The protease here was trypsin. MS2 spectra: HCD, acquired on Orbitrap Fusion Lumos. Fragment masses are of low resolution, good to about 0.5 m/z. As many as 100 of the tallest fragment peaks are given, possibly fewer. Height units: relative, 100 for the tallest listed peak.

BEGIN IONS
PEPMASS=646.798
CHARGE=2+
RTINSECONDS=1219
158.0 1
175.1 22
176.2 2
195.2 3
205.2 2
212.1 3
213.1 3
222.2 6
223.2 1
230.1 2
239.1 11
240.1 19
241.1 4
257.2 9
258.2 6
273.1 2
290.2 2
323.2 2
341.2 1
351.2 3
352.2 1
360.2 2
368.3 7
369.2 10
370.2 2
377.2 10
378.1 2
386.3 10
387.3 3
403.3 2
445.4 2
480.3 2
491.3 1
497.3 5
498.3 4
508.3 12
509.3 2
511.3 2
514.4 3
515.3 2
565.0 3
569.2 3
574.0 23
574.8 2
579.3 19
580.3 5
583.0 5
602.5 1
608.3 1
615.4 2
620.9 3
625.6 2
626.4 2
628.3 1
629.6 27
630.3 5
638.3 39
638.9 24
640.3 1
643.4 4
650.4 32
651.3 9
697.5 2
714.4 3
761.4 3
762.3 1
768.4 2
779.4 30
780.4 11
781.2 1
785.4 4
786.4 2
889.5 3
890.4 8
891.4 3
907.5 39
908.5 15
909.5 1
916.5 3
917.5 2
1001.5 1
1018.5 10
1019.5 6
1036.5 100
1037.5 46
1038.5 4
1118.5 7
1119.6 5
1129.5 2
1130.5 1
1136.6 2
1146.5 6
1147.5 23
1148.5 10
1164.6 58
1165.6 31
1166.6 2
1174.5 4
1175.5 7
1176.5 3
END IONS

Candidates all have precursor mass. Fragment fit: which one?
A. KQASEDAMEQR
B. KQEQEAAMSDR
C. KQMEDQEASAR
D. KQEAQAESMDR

B, KQEQEAAMSDR. Count of matched b and y ions: 7 for A, 19 for B, 9 for C and 11 for D.

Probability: 99%
Peak annotations: 175.1 [y1]; 377.2 [y3]; 508.3 [y4]; 579.3 [y5]; 650.4 [y6]; 779.4 [y7]; 907.5 [y8]; 1036.5 [y9]; 1164.6 [y10]; 583.0 [y10++]; 257.2 [b2]; 386.3 [b3]; 514.4 [b4]; 643.4 [b5]; 714.4 [b6]; 785.4 [b7]; 916.5 [b8]; 1118.5 [b10]; 273.1 [y2-NH3]; 360.2 [y3-NH3]; 761.4 [y7-H2O]; 889.5 [y8-H2O]; 890.4 [y8-NH3]; 1018.5 [y9-H2O]; 1146.5 [y10-H2O]; 1147.5 [y10-NH3]; 574.0 [y10-H2O++]; 239.1 [b2-H2O]; 240.1 [b2-NH3]; 368.3 [b3-H2O]; 369.2 [b3-NH3]; 497.3 [b4-NH3]; 626.4 [b5-NH3]; 615.4 [a5]; 638.3 [parent-H2O++]; 370.2 [b3-NH3 iso1]; 378.1 [y3 iso1]; 387.3 [b3 iso1]; 509.3 [y4 iso1]; 580.3 [y5 iso1]; 651.3 [y6 iso1]; 762.3 [y7-H2O iso1]; 780.4 [y7 iso1]; 786.4 [b7 iso1]; 891.4 [y8-NH3 iso1]; 908.5 [y8 iso1]; 917.5 [b8 iso1]; 1037.5 [y9 iso1]; 1119.6 [b10 iso1]; 1148.5 [y10-NH3 iso1]; 1165.6 [y10 iso1]